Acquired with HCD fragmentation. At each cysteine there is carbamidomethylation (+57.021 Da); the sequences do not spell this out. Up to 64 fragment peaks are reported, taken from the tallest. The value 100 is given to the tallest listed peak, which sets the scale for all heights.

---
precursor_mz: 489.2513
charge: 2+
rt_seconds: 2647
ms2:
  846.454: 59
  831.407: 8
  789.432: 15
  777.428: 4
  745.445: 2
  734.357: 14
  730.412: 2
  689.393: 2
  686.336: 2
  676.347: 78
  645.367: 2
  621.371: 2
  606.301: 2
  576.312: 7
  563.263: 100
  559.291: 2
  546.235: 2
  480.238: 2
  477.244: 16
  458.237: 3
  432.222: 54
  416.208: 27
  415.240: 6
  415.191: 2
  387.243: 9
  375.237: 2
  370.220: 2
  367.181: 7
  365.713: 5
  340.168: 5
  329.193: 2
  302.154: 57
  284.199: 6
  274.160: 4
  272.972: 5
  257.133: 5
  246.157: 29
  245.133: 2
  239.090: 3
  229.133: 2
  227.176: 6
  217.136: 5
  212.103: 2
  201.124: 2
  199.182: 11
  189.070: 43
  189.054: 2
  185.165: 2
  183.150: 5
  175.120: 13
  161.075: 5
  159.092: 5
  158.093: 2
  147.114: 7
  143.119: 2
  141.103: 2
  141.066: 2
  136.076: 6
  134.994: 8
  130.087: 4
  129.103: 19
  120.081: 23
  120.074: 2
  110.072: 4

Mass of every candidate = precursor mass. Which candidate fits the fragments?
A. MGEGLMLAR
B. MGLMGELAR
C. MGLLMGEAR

MGLLMGEAR, choice C. b and y ions matched in the spectrum: 5 for A, 7 for B and 10 for C.

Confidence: very high, 99%
Fragment ions: y5+ 563.26; y6+ 676.35; y8+ 846.45; b3+ 302.15; y4+ 432.22; b2+ 189.07; y2+ 246.16; y7+ 789.43; y1+ 175.12; int(LL-CO) 199.18; a4+ 387.24; int(LL) 227.18; b4+ 415.24; int(GLL) 284.20; a2+ 161.08; int(LM-CO) 217.14; a3+ 274.16; y5-NH3+ 546.24; y4-NH3+ 415.19; y1-NH3+ 158.09; y2-NH3+ 229.13; int(LM) 245.13